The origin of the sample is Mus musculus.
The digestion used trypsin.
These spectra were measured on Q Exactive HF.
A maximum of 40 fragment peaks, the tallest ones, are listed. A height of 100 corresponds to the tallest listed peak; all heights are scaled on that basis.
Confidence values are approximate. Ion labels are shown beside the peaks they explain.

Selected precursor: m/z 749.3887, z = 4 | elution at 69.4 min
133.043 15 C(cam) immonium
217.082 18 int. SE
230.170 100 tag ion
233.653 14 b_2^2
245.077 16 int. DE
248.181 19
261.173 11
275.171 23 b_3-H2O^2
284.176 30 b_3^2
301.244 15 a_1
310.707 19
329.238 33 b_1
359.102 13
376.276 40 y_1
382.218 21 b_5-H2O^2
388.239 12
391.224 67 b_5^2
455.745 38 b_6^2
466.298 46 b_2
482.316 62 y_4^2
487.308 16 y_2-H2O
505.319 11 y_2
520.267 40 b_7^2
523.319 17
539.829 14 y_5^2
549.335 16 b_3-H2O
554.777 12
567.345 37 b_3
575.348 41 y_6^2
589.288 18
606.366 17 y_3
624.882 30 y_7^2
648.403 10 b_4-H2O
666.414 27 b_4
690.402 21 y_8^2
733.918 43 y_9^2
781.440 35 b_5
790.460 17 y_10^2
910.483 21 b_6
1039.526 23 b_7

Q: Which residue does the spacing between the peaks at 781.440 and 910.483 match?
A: The gap is 129.043, which matches glutamate (E), residue mass 129.043.

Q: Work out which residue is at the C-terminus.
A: K = lysine.

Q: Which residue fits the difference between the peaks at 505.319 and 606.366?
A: The match is threonine (T): gap 101.047, residue mass 101.048.

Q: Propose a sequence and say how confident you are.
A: (tmt)-VHTVDEEC(cam)SELSMVADK(tmt)TEK(tmt)
Confidence: firm

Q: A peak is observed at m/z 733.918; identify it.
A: The annotation at m/z 733.918 is y_9^2, which stands for the last 9 residues (SMVADKTEK), charge 2+.

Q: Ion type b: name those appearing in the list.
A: b1, b2, b3, b4, b5, b6 and b7.

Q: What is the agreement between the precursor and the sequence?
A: The computed m/z is 749.3896; the error is therefore -1.2 ppm.